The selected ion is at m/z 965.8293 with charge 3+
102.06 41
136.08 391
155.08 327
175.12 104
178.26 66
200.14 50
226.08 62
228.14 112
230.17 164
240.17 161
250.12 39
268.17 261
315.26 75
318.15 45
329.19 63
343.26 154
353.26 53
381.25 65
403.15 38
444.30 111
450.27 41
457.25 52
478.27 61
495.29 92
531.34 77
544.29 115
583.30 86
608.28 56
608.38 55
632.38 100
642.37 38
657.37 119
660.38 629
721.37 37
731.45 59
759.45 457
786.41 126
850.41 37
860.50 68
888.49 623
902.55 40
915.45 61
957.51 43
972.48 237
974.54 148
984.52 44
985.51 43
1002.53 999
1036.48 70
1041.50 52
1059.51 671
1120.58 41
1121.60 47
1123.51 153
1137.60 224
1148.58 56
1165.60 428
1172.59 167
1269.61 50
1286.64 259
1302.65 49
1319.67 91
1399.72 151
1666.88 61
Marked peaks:
1002.53	b7
1059.51	y10-CH4SO
660.38	b4
888.49	b6
759.45	b5
1165.60	b8
136.08	immonium Y
155.08	int(PG)
268.17	int(PGI)
1286.64	y12-CH4SO
972.48	y9-CH4SO
1137.60	a8
1172.59	y11-CH4SO
230.17	whole tag
343.26	b1
1123.51	y10
1399.72	y13-CH4SO
974.54	a7
786.41	y7-CH4SO
657.37	y6-CH4SO
544.29	y5-CH4SO
228.14	int(LN)
444.30	b2
175.12	y1
632.38	a4
495.29	int(PGILN)
1319.67	b10
531.34	b3
315.26	a1
1036.48	y9
860.50	a6
381.25	int(PGIL)
329.19	y3-CH4SO
1666.88	y16-CH4SO
915.45	y8-CH4SO
731.45	a5
608.28	y5
1148.58	b8-NH3
608.38	int(PGILNI)
457.25	y4-CH4SO
200.14	int(LN-CO)
1302.65	b10-NH3
318.15	int(YPG)
984.52	b7-H2O
985.51	b7-NH3
102.06	immonium E
642.37	b4-H2O
403.15	int(SGEE)
850.41	y7
721.37	y6
Rank 1: (+229.16)-ITSEVENYPGILNISGEELSQAM(+15.99)R (prob. 0.99)
PTMs: a TMT 6/10/11-plex tag on the N-terminus and oxidation on M23; Formula: C121[13C]4H204N31[15N]O44S; Monoisotopic mass: 2894.4534 Da; Precursor error: +4.4 ppm; Matched intensity: 91%; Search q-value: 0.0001; Protein match: Alkyl hydroperoxide reductase F subunit (Dhaf_0477, B8FTZ5); Taxon: Desulfitobacterium hafniense; Neutral mass: 2894.466 Da

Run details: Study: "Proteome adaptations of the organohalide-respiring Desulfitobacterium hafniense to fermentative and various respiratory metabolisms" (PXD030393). Source organism: Desulfitobacterium hafniense DCB-2. The enzyme used for digestion was trypsin. Mass spectrometer: Orbitrap Fusion Lumos. Fragmentation method: HCD.